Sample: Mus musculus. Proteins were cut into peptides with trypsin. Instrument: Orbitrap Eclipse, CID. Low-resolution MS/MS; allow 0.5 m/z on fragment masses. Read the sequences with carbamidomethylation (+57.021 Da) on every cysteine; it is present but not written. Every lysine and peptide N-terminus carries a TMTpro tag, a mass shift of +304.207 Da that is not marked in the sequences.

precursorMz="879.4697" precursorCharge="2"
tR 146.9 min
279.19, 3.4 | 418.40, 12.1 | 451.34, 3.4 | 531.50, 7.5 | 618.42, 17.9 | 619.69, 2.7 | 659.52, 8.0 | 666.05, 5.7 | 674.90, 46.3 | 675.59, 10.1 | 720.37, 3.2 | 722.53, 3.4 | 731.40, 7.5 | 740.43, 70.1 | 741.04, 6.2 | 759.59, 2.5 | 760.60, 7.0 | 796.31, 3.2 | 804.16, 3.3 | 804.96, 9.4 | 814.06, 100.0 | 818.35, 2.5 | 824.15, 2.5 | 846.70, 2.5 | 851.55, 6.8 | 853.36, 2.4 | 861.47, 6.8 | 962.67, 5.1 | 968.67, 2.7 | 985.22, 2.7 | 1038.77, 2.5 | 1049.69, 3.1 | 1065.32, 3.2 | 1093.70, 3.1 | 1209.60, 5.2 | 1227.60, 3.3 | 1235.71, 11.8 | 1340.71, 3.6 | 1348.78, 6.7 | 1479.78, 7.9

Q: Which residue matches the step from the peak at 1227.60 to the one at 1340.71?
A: The step is 113.11; leucine or isoleucine (L/I) has residue mass 113.08 and matches it.

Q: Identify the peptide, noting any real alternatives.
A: IIGATDSSGELMFL
Probability correct: 99%

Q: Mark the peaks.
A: y2 279.19, y7 796.31, y12 1227.60, y13 1340.71, b1 418.40, b2 531.50, b4 659.52, b5 760.60, b7 962.67, b8 1049.69, b10 1235.71, b11 1348.78, b12 1479.78, y12-H2O 1209.60

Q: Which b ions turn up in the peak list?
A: b1, b2, b4, b5, b7, b8, b10, b11 and b12.

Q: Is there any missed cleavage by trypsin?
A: Zero.

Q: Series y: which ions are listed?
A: y2, y7, y12 and y13.